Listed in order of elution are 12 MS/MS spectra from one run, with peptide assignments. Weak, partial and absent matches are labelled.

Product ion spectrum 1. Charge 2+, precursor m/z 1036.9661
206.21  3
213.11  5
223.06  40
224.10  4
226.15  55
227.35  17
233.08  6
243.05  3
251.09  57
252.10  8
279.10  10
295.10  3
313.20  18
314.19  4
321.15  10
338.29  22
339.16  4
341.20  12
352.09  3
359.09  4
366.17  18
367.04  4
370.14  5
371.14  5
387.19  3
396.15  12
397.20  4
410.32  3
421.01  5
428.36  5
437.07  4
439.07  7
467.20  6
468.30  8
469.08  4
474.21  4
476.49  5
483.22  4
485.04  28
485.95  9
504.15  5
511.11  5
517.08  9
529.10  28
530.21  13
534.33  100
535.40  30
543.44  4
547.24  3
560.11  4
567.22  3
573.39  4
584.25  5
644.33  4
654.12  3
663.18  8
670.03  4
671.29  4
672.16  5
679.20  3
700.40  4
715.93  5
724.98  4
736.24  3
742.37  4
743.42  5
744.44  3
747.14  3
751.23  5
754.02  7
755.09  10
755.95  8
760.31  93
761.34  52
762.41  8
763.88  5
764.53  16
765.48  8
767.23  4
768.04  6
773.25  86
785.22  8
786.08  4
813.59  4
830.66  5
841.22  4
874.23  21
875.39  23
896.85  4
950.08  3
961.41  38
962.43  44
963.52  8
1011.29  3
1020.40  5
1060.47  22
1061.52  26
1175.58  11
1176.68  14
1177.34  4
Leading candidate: YSYDPQSGDVSNPEPVYR
Match confidence: confident, 99%
Peak annotations: a2 223.06 | b2-H2O 233.08 | b2 251.09 | y2-NH3 321.15 | y2 338.29 | b3-H2O 396.15 | b3-H2O M+1 397.20 | b4-H2O 511.11 | b4 529.10 | b4 M+1 530.21 | y4 534.33 | y4 M+1 535.40 | y5 663.18 | b6-H2O 736.24 | y6-H2O 742.37 | y6 760.31 | y6 M+1 761.34 | y14++ 773.25 | b7 841.22 | y8 961.41 | y9 1060.47 | y10 1175.58

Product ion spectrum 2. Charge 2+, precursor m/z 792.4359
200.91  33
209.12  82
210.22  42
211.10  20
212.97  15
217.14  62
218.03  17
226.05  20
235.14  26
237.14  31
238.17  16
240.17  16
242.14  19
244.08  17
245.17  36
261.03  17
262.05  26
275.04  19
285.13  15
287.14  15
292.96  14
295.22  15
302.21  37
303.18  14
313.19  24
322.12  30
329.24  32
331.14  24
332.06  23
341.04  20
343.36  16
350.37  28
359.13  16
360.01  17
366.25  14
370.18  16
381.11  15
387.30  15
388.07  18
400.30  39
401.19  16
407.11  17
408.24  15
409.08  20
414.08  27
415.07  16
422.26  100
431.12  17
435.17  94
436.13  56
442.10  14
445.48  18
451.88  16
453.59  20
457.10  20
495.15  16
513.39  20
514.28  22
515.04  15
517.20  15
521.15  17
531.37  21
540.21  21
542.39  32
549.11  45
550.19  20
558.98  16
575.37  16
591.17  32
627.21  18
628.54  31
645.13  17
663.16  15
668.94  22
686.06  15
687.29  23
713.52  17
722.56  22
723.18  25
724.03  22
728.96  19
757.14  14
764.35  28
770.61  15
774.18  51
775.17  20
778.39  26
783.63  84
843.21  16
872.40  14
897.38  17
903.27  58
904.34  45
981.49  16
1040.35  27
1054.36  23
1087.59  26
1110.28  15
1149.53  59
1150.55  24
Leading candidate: SIQAIIDRHDIFR
Match confidence: confident, 99%
Peak annotations: b2 200.91 | y2 322.12 | b3 329.24 | b4 400.30 | y6++ 422.26 | y3 435.17 | b5-H2O 495.15 | b5 513.39 | y10++ 628.54 | y5 687.29 | parent-H2O++ 783.63 | y6 843.21 | b8 897.38 | b10 1149.53 | b10 M+1 1150.55

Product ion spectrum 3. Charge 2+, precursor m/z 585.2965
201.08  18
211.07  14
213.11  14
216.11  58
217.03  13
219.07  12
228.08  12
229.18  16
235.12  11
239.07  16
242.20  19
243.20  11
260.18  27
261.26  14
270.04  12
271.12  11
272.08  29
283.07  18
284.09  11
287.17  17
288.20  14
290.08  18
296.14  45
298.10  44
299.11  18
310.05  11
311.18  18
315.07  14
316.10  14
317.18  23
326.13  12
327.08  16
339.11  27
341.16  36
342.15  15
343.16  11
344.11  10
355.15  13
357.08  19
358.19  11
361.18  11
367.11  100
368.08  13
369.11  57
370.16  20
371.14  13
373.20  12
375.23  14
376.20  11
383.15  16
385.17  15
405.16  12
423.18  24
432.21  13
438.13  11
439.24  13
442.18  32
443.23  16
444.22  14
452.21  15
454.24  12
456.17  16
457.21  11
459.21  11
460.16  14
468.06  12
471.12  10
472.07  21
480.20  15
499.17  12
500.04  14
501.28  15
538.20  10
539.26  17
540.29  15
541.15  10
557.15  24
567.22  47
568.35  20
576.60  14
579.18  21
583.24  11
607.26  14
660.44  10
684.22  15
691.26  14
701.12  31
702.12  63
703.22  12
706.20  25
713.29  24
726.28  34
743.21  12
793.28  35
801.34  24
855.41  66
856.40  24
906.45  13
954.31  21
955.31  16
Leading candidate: SGAVEFFDGLK
Match confidence: probable, 90%
Peak annotations: b3 216.11 | y2-H2O 242.20 | y2 260.18 | a4 287.17 | b4 315.07 | y3 317.18 | y4 432.21 | y6 726.28 | y7 855.41 | y7 M+1 856.40

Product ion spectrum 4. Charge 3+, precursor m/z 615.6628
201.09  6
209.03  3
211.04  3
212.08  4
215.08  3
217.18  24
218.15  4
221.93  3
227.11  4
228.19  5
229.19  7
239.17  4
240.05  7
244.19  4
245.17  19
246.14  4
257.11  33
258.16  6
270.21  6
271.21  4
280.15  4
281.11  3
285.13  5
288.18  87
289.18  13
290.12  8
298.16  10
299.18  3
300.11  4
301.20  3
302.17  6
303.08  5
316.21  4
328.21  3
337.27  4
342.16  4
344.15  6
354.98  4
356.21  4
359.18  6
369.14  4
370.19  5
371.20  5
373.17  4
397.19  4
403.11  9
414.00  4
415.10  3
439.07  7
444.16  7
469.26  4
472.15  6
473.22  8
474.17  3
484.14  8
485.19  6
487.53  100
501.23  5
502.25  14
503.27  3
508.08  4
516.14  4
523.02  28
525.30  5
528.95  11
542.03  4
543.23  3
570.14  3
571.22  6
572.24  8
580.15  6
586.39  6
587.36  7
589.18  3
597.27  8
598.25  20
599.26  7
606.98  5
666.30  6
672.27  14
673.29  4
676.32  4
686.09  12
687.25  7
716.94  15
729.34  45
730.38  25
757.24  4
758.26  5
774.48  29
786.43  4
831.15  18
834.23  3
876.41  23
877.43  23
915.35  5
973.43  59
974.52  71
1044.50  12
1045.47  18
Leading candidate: ALIDTC[Carbamidomethyl]DLAAYIPPRR
Match confidence: probable, 90%
Peak annotations: a3 270.21 | b3 298.16 | b9++ 487.53 | b10++ 523.02 | y4 525.30 | y9++ 528.95 | y12++ 716.94 | y13++ 774.48 | y14++ 831.15 | b9 973.43 | b10 1044.50

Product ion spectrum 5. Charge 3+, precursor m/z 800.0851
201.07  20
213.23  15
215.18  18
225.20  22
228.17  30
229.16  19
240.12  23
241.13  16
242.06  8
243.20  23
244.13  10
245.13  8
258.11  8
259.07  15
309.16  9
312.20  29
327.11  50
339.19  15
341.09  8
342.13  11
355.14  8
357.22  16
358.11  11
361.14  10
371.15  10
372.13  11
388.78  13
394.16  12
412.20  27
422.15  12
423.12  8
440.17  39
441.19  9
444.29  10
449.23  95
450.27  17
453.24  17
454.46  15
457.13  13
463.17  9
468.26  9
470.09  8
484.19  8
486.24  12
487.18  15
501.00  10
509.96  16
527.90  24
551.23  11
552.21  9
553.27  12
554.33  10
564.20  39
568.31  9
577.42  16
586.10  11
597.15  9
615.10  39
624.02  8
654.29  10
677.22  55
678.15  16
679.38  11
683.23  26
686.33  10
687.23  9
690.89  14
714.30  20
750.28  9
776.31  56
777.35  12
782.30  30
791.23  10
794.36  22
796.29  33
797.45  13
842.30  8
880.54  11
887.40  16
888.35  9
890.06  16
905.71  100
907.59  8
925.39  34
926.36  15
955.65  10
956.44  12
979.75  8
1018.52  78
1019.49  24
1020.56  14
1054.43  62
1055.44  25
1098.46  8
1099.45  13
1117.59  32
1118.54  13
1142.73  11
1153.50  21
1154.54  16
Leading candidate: [Gln->pyro-Glu]-QQSIKDIEEVQVLEVIDHHR
Match confidence: confident, 99%
Peak annotations: b2 240.12 | y2 312.20 | b3 327.11 | b6++ 342.13 | a4 412.20 | b4-H2O 422.15 | b4 440.17 | b4 M+1 441.19 | y3 449.23 | y3 M+1 450.27 | b8++ 463.17 | b9++ 527.90 | b5-NH3 551.23 | y4 564.20 | b5 568.31 | b10++ 577.42 | y5 677.22 | y5 M+1 678.15 | b6 683.23 | b12++ 690.89 | y6 776.31 | y6 M+1 777.35 | b7 796.29 | b7 M+1 797.45 | y7-H2O 887.40 | b8 925.39 | b8 M+1 926.36 | y8 1018.52 | y8 M+1 1019.49 | b9 1054.43 | b9 M+1 1055.44 | y9 1117.59 | y9 M+1 1118.54 | b10 1153.50 | b10 M+1 1154.54

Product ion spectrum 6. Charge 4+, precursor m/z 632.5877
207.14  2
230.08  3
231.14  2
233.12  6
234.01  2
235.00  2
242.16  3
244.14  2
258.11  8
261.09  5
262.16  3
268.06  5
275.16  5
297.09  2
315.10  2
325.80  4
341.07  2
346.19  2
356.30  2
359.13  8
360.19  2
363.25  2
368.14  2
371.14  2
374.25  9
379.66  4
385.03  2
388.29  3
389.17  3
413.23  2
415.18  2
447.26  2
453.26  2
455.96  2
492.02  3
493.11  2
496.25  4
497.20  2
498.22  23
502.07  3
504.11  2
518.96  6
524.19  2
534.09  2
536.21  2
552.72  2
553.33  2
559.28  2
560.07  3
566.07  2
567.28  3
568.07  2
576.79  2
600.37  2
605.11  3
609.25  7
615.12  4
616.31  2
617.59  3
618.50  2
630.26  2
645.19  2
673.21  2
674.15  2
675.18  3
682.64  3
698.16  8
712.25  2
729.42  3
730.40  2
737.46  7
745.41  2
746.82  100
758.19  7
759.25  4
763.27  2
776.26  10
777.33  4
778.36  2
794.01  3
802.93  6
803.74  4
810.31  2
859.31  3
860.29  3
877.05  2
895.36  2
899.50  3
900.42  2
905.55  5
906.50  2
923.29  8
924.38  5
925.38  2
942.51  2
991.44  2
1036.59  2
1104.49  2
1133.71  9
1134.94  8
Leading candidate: M[Oxidation]LLGEDTFLPC[Carbamidomethyl]TPHGIVELLKK
Match confidence: confident, 99%
Peak annotations: a2 233.12 | y2-NH3 258.11 | b2 261.09 | y2 275.16 | b3 374.25 | y3 388.29 | y13+++ 498.22 | y5 630.26 | b6 675.18 | y6 729.42 | y13++ or b13++ 746.82 | b7 776.26 | b7 M+1 777.33 | y14++ 802.93 | y8 899.50 | b8 923.29 | b8 M+1 924.38 | y10 1133.71

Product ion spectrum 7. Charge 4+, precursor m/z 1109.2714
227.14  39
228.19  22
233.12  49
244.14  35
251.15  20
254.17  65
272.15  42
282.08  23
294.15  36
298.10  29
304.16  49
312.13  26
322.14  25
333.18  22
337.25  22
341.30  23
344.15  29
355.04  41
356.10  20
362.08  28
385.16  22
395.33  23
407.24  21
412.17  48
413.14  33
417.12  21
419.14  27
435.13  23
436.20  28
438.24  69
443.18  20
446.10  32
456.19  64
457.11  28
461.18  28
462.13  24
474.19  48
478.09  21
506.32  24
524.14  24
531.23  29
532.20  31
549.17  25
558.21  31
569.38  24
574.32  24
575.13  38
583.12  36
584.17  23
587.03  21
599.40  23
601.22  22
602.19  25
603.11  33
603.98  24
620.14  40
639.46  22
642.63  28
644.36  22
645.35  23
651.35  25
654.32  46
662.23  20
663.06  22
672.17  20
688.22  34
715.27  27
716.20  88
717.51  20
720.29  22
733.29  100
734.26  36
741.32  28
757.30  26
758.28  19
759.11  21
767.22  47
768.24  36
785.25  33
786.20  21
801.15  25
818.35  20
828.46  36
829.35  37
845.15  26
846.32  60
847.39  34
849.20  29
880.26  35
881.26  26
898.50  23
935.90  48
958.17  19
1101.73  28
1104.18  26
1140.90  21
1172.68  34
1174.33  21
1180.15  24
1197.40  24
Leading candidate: LASYANILPSSTTPTIPYTVNTMDEHLDMM[Oxidation]MVC[Carbamidomethyl]HHLDAK
Match confidence: unlikely, 25%
Not ruled out: LASYANILPSSTTPTIPYTVNTMDEHLDMMM[Oxidation]VC[Carbamidomethyl]HHLDAK (unlikely, 20%); LASYANILPSSTTPTIPYTVNTMDEHLDM[Oxidation]MMVC[Carbamidomethyl]HHLDAK (unlikely, 20%); LASYANILPSSTTPTIPYTVNTM[Oxidation]DEHLDMMMVC[Carbamidomethyl]HHLDAK (unlikely, 20%)
Positional isomers that this scan does not fully resolve.
Peak annotations for the leading candidate: a3 244.14 | b3 272.15 | y3 333.18 | b4-H2O 417.12 | b4 435.13 | y4 446.10 | y5 583.12 | b6-H2O 602.19 | b6 620.14 | b7-H2O 715.27 | y6 720.29 | b7 733.29 | b7 M+1 734.26 | a8 818.35 | b8-NH3 829.35 | b8 846.32 | b8 M+1 847.39 | y7 880.26 | y19++ 1172.68

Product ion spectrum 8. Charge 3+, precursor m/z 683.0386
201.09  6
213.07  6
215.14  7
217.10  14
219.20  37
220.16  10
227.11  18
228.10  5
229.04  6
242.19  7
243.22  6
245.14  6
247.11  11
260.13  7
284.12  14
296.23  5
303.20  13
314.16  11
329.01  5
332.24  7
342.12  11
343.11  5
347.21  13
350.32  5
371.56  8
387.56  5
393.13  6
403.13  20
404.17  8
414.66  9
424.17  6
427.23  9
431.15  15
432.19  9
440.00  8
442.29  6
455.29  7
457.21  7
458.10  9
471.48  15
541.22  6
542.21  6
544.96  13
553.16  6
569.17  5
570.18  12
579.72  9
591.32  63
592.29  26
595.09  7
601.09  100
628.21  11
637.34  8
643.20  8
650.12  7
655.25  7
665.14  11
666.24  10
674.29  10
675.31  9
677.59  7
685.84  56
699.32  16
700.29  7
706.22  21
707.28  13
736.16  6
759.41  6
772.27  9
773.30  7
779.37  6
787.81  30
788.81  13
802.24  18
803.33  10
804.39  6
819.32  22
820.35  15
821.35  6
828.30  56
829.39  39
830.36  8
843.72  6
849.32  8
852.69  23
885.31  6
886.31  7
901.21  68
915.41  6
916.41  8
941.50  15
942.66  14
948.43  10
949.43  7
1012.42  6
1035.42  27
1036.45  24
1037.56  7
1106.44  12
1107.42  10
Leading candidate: KLEGSLAEIASEIDPFSIK
Match confidence: confident, 99%
Peak annotations: y2 260.13 | y3 347.21 | b8++ 414.66 | b9++ 471.48 | y5 591.32 | y5 M+1 592.29 | b6 628.21 | b7 699.32 | b7 M+1 700.29 | y6 706.22 | y7 819.32 | y7 M+1 820.35 | b8 828.30 | b8 M+1 829.39 | b9 941.50 | y8 948.43 | y8 M+1 949.43 | b10 1012.42 | y9 1035.42 | y10 1106.44 | y10 M+1 1107.42

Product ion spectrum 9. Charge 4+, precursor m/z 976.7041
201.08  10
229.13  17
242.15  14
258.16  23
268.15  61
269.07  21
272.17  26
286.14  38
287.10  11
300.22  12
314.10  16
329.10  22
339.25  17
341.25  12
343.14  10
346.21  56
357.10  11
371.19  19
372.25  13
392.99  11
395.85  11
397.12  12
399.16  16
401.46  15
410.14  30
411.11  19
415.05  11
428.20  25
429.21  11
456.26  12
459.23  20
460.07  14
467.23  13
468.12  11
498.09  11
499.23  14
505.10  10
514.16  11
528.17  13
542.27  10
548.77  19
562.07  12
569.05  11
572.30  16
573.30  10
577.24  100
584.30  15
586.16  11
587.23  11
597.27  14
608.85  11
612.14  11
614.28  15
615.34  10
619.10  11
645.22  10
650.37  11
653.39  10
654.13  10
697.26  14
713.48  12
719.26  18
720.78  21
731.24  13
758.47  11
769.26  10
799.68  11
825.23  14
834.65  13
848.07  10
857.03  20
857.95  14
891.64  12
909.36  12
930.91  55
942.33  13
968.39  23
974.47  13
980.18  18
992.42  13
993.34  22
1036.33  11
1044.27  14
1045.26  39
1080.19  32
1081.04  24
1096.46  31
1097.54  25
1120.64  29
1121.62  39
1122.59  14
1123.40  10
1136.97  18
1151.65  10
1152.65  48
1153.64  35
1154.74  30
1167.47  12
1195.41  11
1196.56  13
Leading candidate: EREAGNDEAHLMDEDFVEALEYGMPPTGGLGIGIDR
Match confidence: confident, 99%
Peak annotations: a2 258.16 | b2-H2O 268.15 | b5++ or y2-H2O 272.17 | b2 286.14 | b3 415.05 | b15++ 857.03 | y29+++ 1045.26 | b19++ 1080.19 | y21++ 1096.46 | y31+++ 1121.62 | y12 1152.65 | y12 M+1 1153.64

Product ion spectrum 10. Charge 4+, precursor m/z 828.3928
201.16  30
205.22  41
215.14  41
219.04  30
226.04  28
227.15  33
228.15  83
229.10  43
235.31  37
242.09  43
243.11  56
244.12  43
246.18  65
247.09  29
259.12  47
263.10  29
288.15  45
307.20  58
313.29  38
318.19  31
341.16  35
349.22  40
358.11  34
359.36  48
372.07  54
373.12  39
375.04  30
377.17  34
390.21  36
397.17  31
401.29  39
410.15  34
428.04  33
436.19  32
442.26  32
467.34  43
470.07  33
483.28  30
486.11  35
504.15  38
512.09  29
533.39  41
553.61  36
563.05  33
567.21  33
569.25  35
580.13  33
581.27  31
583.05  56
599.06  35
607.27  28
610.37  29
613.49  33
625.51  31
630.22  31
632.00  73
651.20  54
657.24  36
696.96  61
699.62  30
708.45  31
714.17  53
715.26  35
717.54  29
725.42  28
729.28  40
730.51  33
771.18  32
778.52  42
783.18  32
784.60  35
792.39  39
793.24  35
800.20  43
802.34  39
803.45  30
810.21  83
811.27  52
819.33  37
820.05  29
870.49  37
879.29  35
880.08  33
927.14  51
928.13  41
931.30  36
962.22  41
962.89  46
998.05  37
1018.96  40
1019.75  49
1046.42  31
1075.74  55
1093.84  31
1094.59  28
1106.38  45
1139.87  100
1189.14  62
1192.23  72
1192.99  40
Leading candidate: GYQAFVYVPVGFVADHLEVLYDNDYEC[Carbamidomethyl]K
Match confidence: probable, 90%
Peak annotations: y2 307.20 | b3 349.22 | y3 436.19 | b5 567.21 | y4 599.06 | y9++ 610.37 | y5 714.17 | b19++ 1046.42 | y8 1106.38 | y20++ 1192.23

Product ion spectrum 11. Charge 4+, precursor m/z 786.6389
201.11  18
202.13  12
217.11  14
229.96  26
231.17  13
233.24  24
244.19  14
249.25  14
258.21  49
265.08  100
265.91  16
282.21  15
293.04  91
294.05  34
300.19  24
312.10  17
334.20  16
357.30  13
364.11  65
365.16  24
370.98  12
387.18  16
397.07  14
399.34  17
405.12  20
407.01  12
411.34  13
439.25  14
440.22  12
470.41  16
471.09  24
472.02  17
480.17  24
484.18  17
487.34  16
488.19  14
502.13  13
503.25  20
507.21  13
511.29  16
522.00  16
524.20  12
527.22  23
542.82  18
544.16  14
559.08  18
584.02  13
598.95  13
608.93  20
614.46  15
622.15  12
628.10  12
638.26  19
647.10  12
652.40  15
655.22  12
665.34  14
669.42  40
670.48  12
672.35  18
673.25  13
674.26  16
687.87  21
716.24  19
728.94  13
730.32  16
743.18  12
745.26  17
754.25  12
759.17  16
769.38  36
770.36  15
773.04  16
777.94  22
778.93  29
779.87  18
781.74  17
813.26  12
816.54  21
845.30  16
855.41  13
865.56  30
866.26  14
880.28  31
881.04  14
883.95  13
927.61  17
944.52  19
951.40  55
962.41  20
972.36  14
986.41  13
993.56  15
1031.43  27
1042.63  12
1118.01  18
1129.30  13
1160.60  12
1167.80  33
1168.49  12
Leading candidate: YEAWFITTAHTEQDIKDTLTAVEDAFK
Match confidence: confident, 99%
Peak annotations: a2 265.08 | b2 293.04 | y2 294.05 | b3 364.11 | y3 365.16 | y4 480.17 | y12++ 669.42 | y23+++ 865.56 | y8 880.28 | y25+++ 951.40 | y17++ 962.41 | y21++ 1167.80

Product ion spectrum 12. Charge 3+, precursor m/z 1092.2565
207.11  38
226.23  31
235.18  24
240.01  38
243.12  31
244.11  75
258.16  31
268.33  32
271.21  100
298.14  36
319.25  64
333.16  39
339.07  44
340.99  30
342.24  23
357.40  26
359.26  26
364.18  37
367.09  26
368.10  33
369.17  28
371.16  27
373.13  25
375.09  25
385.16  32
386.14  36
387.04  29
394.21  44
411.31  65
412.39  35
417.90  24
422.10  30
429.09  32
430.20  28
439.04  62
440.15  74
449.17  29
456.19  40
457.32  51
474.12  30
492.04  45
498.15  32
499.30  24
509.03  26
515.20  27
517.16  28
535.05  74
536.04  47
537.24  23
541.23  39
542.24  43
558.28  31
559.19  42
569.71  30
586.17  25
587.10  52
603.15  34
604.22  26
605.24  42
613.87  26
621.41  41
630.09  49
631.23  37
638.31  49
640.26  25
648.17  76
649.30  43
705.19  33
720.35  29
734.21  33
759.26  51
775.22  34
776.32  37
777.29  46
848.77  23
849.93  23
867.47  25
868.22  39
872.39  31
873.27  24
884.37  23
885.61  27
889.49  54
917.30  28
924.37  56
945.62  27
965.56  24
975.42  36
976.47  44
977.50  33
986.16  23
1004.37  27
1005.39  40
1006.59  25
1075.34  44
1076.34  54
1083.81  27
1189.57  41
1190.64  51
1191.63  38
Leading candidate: AYLEQEKLPAVSFEQLAVPEALNIVFMPK
Match confidence: probable, 90%
Peak annotations: a2 207.11 | b2 235.18 | y2 244.11 | y3 375.09 | b5 605.24 | y5 621.41 | b6 or y6 734.21 | b15++ 867.47 | b16++ 924.37 | b8 975.42

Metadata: The sample was prepared from Bacillus subtilis subsp. subtilis NCIB 3610 = ATCC 6051 = DSM 10. Sample conditions: strain: NCIB 3610; material: pellicle biofilm cells; time: 32 h. Proteins were proteolysed with trypsin. Which fragmentation method? HCD. Expect fragment mass errors of up to 0.5 m/z.